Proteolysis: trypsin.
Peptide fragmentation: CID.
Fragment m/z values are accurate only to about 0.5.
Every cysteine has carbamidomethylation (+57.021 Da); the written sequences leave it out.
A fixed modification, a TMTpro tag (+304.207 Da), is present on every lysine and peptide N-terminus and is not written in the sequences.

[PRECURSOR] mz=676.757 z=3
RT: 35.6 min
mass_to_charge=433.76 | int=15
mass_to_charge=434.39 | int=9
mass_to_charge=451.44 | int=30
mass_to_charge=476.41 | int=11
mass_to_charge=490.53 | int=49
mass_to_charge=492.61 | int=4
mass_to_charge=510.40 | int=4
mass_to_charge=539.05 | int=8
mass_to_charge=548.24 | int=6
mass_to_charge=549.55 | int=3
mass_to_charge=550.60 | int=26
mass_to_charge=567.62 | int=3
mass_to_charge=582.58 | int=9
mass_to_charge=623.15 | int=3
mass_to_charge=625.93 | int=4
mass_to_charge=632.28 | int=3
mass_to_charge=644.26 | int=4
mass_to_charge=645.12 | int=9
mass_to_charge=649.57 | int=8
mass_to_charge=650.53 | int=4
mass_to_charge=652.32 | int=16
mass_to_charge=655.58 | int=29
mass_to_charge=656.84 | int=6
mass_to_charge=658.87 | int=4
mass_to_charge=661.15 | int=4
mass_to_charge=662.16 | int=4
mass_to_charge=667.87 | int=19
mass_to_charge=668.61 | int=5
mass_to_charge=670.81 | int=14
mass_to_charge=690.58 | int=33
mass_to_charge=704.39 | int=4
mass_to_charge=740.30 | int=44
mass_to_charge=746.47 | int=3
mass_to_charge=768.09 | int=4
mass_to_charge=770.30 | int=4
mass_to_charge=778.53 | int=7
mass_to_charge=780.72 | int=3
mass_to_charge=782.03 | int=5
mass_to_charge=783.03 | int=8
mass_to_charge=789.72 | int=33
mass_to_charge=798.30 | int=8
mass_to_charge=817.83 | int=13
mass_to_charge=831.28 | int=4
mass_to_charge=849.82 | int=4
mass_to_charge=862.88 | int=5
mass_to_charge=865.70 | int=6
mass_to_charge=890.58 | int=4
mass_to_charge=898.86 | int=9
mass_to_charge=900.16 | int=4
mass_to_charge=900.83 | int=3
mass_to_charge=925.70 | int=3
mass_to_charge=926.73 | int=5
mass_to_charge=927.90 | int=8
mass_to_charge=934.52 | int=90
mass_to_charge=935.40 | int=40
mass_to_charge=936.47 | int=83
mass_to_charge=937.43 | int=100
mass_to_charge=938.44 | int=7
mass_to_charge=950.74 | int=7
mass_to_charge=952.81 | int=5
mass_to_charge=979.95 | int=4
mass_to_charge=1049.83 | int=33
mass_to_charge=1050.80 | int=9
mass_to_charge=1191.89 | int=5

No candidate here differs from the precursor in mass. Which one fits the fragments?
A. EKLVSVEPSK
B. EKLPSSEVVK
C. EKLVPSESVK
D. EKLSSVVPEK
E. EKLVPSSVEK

B, namely EKLPSSEVVK.

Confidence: very high
Peak labels: 433.76 y5++ or b2++ | 434.39 b1 | 451.44 y1 | 490.53 b3++ | 539.05 b4++ | 550.60 y2 | 582.58 b5++ | 649.57 y3 | 650.53 y3 isotope | 670.81 prec-H2O+++ | 690.58 b7++ | 740.30 b8++ | 778.53 y4 | 789.72 b9++ | 798.30 y9++ | 865.70 y5 | 952.81 y6 | 1049.83 y7 | 1050.80 y7 isotope